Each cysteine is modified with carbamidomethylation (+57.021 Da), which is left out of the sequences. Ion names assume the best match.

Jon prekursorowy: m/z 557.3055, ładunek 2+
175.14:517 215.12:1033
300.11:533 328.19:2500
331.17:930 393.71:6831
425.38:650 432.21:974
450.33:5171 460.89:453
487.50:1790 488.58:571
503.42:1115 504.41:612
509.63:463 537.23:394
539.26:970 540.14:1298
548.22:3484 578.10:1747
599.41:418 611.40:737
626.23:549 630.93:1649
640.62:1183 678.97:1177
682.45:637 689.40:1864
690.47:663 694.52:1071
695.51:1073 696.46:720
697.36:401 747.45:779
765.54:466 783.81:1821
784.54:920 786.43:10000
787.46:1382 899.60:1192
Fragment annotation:
  175.14 y1
  331.17 y3
  432.21 y4
  503.42 y5
  689.40 y6
  786.43 y7
  393.71 y7^2
  899.60 y8
  450.33 y8^2
  215.12 b2
  328.19 b3
  425.38 b4
  611.40 b5
  682.45 b6
  765.54 b7-18
  300.11 a3
  548.22 precursor-18^2
  690.47 y6 13C
  787.46 y7 13C
First choice: VDLPWATGVR (very high)
From protein: Metallo-beta-lactamase domain-containing protein (Tb08.26A17.700, Q57XC4)
Order not shown by the fragments: V1-D2, G8-V9

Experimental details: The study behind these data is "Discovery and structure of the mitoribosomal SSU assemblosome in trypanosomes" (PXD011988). The sample was obtained from Trypanosoma brucei brucei TREU927. Conditions of this sample: strain: TREU927; material: affinity-purified mitoribosomal small subunit assembly intermediate. Proteolysis: trypsin. The instrument was LTQ Orbitrap Elite. MS2 resolution: low (0.5 m/z tolerance).